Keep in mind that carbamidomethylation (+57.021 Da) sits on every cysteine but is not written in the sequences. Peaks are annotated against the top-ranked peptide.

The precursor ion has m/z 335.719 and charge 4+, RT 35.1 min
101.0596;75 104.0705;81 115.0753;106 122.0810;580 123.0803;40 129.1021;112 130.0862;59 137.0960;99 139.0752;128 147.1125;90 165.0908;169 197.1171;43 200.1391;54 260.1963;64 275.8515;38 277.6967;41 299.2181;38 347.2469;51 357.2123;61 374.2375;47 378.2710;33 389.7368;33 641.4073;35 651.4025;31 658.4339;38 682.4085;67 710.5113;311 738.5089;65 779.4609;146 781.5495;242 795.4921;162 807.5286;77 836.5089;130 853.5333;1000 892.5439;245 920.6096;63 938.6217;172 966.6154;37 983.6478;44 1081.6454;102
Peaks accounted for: 147.1125 y1 | 260.1963 y2 | 374.2375 y3 | 277.6967 b4^2 | 738.5089 b6 | 853.5333 b7 | 966.6154 b8 | 129.1021 y1-H2O | 130.0862 y1-NH3 | 357.2123 y3-NH3 | 836.5089 b7-NH3 | 710.5113 a6 | 938.6217 a8
Ranked matches:
* RIKRALDLNLK, probability 0.99
Intensity explained: 44%
Backbone bonds with an ion: 6 of 10
Taxon: Homo sapiens

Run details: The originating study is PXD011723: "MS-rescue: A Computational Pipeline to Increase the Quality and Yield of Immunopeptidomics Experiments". Organism: Homo sapiens. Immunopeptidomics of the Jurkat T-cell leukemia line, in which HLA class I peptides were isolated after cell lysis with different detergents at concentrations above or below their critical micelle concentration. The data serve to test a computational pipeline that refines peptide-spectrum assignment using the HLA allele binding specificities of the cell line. The peptides were not produced by a protease digestion step. Instrument = Orbitrap Fusion Lumos.